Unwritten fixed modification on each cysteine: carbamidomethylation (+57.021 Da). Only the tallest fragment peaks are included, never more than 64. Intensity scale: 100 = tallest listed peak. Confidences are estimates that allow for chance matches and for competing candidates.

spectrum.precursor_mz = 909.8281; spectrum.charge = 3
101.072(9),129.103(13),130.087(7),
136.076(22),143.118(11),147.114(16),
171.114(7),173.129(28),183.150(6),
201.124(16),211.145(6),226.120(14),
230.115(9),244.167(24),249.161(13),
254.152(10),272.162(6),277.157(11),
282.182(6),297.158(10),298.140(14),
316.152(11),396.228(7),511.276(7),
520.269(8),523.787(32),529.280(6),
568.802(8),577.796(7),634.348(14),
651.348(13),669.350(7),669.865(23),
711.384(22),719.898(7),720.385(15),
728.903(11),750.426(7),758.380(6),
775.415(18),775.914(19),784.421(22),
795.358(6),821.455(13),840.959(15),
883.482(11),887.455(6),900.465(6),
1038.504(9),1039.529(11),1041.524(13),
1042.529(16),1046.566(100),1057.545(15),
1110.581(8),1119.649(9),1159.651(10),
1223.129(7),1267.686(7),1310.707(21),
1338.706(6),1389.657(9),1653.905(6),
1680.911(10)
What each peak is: imm. Q 101.072, y1-H2O+ 129.103, y1-NH3+ 130.087, imm. Y 136.076, int AV-CO 143.118, y1+ 147.114, int AV 171.114, int PL-CO 183.150, y2-NH3+ 201.124, int PL 211.145, int PQ 226.120, int TQ 230.115, y3-NH3+ 272.162, int PLA 282.182, int PQA 297.158, int PQAV 396.228, b9-H2O++ 520.269, y11++ 523.787, b9++ 529.280, b10-H2O++ 568.802, b11++ 634.348, y7+ 651.348, b5+ 669.350, b12++ 669.865, b13-H2O++ 711.384, b13++ 720.385, b14-H2O++ 775.415, b14-H2O++ M+1 775.914, b14++ 784.421, y9+ 821.455, b15++ 840.959, b7+ 883.482, b9-H2O+ 1039.529, y11+ 1046.566, b9+ 1057.545, y12+ 1159.651, b11+ 1267.686, b15+ 1680.911
Leading candidate: ERHFVTISSPLATQIPQAVGAAYAAK with an M+1 precursor (good)
Elemental formula: C123H196N34O36; Theoretical neutral mass: 2725.4551 Da; From protein: 2-oxoisovalerate dehydrogenase subunit alpha, mitochondrial (BCKDHA, P12694); Residues whose order the peaks leave open: E1-V5, T6-I7, P10-L11, P16-Q17, A18-V19, G20-A25

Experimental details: Taxon: Homo sapiens. Recorded for this sample: material: cell line; clinical group: cervical cancer; strain: ME180C13. The digest was prepared with trypsin. The fragments were produced by HCD.